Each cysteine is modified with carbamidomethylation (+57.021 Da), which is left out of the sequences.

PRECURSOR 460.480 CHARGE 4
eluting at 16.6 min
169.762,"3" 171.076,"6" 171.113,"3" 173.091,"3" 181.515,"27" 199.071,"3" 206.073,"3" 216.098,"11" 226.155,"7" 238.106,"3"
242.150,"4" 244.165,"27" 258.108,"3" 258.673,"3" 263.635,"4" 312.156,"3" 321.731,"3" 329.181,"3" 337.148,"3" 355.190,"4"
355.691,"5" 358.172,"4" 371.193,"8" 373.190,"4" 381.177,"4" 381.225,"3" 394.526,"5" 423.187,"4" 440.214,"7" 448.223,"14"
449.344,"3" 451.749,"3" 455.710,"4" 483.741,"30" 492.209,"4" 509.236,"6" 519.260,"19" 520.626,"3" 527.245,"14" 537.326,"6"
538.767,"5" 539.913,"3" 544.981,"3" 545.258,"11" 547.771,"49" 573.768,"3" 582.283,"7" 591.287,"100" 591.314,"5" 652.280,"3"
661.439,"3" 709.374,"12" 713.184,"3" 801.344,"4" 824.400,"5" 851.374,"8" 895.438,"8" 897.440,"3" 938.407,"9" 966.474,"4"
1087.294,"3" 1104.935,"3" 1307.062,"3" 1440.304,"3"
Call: LGAESSISGAAADGDRHPK [0.99]
Elemental formula: C75H123N25O29
Theoretical neutral mass: 1837.8919 Da
Source protein: Uncharacterized protein (CHLRE_01g018750v5, A0A2K3E5X0)
Residues: 236-254
Species: Chlamydomonas reinhardtii
Measured neutral mass: 1837.891 Da
Order taken from the database: L1-G2, G14-D15, P18-K19
Assigned peaks:
169.762,"3" [?] 171.076,"6" [?] 171.113,"3" [b2] 173.091,"3" [?] 181.515,"27" [?] 199.071,"3" [?] 206.073,"3" [?] 216.098,"11" [int. SGA] 226.155,"7" [y2-18] 238.106,"3" [?]
242.150,"4" [b3] 244.165,"27" [y2] 258.108,"3" [int. GAE] 258.673,"3" [?] 263.635,"4" [?] 312.156,"3" [?] 321.731,"3" [?] 329.181,"3" [int. ISGA] 337.148,"3" [?] 355.190,"4" [y6^2]
355.691,"5" [?] 358.172,"4" [?] 371.193,"8" [b4] 373.190,"4" [?] 381.177,"4" [?] 381.225,"3" [y3] 394.526,"5" [y12^3] 423.187,"4" [?] 440.214,"7" [b5-18] 448.223,"14" [y8^2]
449.344,"3" [?] 451.749,"3" [?] 455.710,"4" [?] 483.741,"30" [y9^2] 492.209,"4" [?] 509.236,"6" [?] 519.260,"19" [y10^2] 520.626,"3" [?] 527.245,"14" [b6-18] 537.326,"6" [y4]
538.767,"5" [y11-18^2] 539.913,"3" [?] 544.981,"3" [?] 545.258,"11" [b6] 547.771,"49" [y11^2] 573.768,"3" [?] 582.283,"7" [y12-18^2] 591.287,"100" [y12^2] 591.314,"5" [?] 652.280,"3" [?]
661.439,"3" [?] 709.374,"12" [y6] 713.184,"3" [?] 801.344,"4" [?] 824.400,"5" [y7] 851.374,"8" [?] 895.438,"8" [y8] 897.440,"3" [?] 938.407,"9" [?] 966.474,"4" [y9]
1087.294,"3" [?] 1104.935,"3" [?] 1307.062,"3" [?] 1440.304,"3" [?]

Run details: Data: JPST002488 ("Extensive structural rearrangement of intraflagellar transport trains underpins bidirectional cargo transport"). Organism: Chlamydomonas reinhardtii. Sample conditions: strain: CC-4422 (dhc1b-3, mt+); genotype: dhc1b-3 temperature-sensitive dynein-2 heavy chain mutant; material: cilia; treatment: 34 °C for 10 hours, in situ DSSO cross-linking; medium: Tris-acetate-phosphate (TAP); extract: DSSO cross-linked peptides, size exclusion chromatography fraction; fraction: SEC C4. Proteolysis was carried out with trypsin. Note that the instrument was Orbitrap Eclipse.